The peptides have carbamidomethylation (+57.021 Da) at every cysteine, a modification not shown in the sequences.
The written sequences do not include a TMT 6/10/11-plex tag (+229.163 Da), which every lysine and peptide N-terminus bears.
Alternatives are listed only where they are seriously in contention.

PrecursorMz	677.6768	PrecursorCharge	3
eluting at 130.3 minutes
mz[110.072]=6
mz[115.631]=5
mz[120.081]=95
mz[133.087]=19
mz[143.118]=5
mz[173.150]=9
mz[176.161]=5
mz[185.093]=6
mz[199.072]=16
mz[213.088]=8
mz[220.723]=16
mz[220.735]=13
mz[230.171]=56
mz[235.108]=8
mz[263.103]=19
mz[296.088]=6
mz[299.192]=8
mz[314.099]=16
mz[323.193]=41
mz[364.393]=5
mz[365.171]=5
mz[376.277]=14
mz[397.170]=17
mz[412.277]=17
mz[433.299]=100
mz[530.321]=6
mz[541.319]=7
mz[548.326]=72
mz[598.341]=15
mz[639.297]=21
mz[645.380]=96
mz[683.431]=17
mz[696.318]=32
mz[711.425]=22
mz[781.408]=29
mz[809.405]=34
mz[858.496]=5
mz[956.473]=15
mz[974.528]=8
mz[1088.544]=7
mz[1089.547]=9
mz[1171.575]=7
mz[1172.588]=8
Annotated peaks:
  120.081 Imm-F
  185.093 internal PD-CO
  213.088 internal PD
  230.171 cleaved tag
  235.108 internal FD-CO
  263.103 internal FD
  323.193 y4++
  376.277 y1+
  397.170 b1+
  412.277 b2-H3PO4+
  433.299 y2+
  541.319 b3-H3PO4+
  548.326 y3+
  598.341 b4-H3PO4+
  639.297 b3+
  645.380 y4+
  696.318 b4+
  711.425 b5-H3PO4+
  781.408 a5+
  809.405 b5+
  858.496 b6-H3PO4+
  956.473 b6+
  1088.544 b8-H3PO4+
  1089.547 b8-H3PO4+ iso1
Proposed sequence: S(+79.97)LEGIFDDTVPDGK (prob. 99%)
Molecular formula: C81[13C]8H142N17[15N]2O32P
Theoretical neutral mass: 2030.0015 Da
Precursor error: +3.5 ppm
Explained intensity: 81%
Backbone bonds with an ion: 9 of 13
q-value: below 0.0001
Species: Mus musculus
Neutral mass: 2030.009 Da
Residues whose order the peaks leave open: L2-E3, D7-V10

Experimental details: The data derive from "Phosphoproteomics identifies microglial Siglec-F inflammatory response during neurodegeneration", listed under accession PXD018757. Biological source: Mus musculus. Recorded for this sample: method: TMT labelled, phosphopeptide enrichment, LC-MS/MS. For digestion, trypsin was used. Spectra were acquired by HCD fragmentation.